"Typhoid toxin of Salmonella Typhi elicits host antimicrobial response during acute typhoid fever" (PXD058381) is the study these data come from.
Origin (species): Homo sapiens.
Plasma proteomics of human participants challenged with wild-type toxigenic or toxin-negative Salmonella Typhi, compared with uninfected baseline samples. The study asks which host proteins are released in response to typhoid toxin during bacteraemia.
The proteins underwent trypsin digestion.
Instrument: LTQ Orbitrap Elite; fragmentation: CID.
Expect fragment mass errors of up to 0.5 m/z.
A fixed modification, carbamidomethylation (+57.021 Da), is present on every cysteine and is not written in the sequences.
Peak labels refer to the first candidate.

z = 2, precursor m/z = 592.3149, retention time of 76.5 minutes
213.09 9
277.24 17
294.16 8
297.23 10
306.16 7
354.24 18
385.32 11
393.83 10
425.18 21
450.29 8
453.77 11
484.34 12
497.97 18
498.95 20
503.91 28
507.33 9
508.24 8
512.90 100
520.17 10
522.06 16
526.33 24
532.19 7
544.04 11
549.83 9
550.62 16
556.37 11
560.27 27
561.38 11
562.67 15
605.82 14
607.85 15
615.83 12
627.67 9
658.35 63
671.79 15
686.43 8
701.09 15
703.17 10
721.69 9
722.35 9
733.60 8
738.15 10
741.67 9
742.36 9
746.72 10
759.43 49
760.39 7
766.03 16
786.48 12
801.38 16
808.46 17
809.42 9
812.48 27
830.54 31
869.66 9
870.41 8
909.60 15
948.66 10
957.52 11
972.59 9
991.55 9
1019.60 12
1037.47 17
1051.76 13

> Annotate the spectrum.
658.35 y6, 759.43 y7, 830.54 y8, 354.24 b3, 425.18 b4, 526.33 b5, 1037.47 b10, 742.36 y7-NH3, 812.48 y8-H2O, 512.90 y10-H2O++, 1019.60 b10-H2O, 760.39 y7 isotope

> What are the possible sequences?
[Formyl]-LPDATPTELAK
Conf.: 90%